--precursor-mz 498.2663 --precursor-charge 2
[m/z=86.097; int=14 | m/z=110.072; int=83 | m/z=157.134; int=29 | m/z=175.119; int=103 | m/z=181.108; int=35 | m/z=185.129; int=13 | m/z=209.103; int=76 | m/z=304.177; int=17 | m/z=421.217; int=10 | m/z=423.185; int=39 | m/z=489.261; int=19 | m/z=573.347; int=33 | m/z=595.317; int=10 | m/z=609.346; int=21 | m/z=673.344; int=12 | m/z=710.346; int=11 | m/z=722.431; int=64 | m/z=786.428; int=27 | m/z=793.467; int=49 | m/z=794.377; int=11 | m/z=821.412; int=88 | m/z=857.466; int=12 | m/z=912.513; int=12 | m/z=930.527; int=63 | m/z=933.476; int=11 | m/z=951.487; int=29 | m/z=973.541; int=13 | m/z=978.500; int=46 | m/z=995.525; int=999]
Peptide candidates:
1. ALTDAGAAKR and a sodium ion in place of a proton (+21.982 Da), position not fixed by the fragments: low
Fragment matches: 995.525 is parent+, 175.119 is y1+, 821.412 is b9+, 423.185 is b4+, 573.347 is y6+, 157.134 is a2+, 489.261 is parent-H2O++, 86.097 is imm(L/I), 185.129 is b2+, 794.377 is y8-NH3+

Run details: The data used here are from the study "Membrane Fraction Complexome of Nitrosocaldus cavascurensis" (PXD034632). Source species: Candidatus Nitrosocaldus cavascurensis. Sample details: material: cell membrane fraction; medium: freshwater medium with 1 mM ammonium chloride and 1 mM pyruvate; setting: bioreactor batch culture at 68 °C, pH 7.0; extract: n-dodecyl-beta-D-maltoside solubilized membrane proteins, blue-native PAGE gel bands. Digestion of the proteins employed trypsin. Which instrument? Q Exactive HF. Note that fragments of known charge are reported as if singly charged.